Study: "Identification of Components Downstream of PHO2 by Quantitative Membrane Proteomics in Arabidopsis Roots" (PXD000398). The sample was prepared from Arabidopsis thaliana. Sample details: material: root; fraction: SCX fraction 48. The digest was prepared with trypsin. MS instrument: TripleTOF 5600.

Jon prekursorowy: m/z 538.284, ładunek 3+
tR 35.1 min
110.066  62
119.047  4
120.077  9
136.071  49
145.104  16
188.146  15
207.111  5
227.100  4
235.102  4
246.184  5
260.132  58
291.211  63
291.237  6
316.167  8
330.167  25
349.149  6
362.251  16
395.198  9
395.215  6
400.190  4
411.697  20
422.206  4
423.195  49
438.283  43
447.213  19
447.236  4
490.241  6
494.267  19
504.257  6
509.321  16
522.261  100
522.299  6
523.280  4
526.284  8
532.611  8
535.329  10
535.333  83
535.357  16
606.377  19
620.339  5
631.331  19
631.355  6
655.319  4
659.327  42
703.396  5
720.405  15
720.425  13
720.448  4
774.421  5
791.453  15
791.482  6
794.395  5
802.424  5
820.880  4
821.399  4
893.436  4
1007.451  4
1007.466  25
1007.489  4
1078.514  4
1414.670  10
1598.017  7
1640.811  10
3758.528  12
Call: (+144.10)-DYVHYANAPFK(+144.10) [99%]
Molecular formula: C71[13C]6H109N17[15N]2O19 | Calculated mass: 1611.8289 Da | Bond coverage: 10 of 10 | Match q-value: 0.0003 | Protein match: Probable methyltransferase PMT14 (At4g18030, Q94EJ6) | Location: 147-157 | Observed mass: 1611.830 Da | Order not fixed by the main ion series: none
Interpreted peaks: b(1) at 260.13; y(1) at 291.21; internal-APF at 316.17; b(4)²⁺ at 330.17; internal-YAN at 349.15; a(2) at 395.20; b(5)²⁺ at 411.70; b(2) at 423.20; y(2) at 438.28; b(6)²⁺ at 447.21; a(3) at 494.27; b(3)-H2O at 504.26; b(3) at 522.26; parent-NH3³⁺ at 532.61; y(3) at 535.33; y(4) at 606.38; a(4) at 631.33; b(4) at 659.33; y(5)-NH3 at 703.40; y(5) at 720.43; y(6)-NH3 at 774.42; y(6) at 791.45; b(6) at 893.44; b(7) at 1007.47; b(8) at 1078.51